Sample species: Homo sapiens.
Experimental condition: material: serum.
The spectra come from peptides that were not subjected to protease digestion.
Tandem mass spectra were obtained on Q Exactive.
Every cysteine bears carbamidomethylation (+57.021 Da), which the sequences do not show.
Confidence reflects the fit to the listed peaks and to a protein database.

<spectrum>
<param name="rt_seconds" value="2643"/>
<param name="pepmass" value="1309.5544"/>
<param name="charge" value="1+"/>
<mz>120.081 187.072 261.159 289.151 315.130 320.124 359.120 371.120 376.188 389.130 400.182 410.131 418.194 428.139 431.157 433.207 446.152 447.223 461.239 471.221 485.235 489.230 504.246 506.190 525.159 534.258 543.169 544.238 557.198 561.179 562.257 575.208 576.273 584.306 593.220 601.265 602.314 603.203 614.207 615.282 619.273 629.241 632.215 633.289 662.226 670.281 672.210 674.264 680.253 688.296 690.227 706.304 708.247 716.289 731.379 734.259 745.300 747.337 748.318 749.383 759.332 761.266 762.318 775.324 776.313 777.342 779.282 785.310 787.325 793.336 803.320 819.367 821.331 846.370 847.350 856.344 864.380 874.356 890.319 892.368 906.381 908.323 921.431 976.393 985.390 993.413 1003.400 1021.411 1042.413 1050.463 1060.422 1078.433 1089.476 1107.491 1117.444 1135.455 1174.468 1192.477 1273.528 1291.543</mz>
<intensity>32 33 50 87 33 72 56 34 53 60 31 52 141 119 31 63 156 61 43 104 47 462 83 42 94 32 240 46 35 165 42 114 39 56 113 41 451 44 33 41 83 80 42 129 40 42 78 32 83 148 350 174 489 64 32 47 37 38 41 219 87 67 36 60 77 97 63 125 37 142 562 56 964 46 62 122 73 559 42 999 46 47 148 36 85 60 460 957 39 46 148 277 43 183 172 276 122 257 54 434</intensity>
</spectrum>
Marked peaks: {"289.15": "y4", "418.19": "y5", "489.23": "y6", "602.31": "y7", "749.38": "y8", "921.43": "y10", "1107.49": "y12", "389.13": "b4", "446.15": "b5", "561.18": "b6", "708.25": "b7", "821.33": "b8", "892.37": "b9", "1021.41": "b10", "1078.43": "b11", "1135.46": "b12", "1192.48": "b13", "584.31": "y7-H2O", "731.38": "y8-H2O", "1089.48": "y12-H2O", "803.32": "b8-H2O", "874.36": "b9-H2O", "1003.40": "b10-H2O", "1060.42": "b11-H2O", "1117.44": "b12-H2O", "1174.47": "b13-H2O", "680.25": "a7", "793.34": "a8", "993.41": "a10", "1291.54": "prec-H2O", "187.07": "internal-GE", "261.16": "internal-FL", "315.13": "internal-AEGG", "320.12": "internal-GDF", "359.12": "internal-GEGD", "376.19": "internal-DFL", "433.21": "internal-GDFL", "447.22": "internal-DFLA", "461.24": "internal-FLAE", "120.08": "immonium F"}
Proposed sequence: DSGEGDFLAEGGGV - 99%
Modified residues: none; Theoretical neutral mass: 1308.5470 Da; Mass error: +0.1 ppm; Explained intensity: 69%; Source protein: Fibrinogen alpha chain (FGA, P02671); Organism: Homo sapiens; Residues the ladder does not order: D1-S2, G3-E4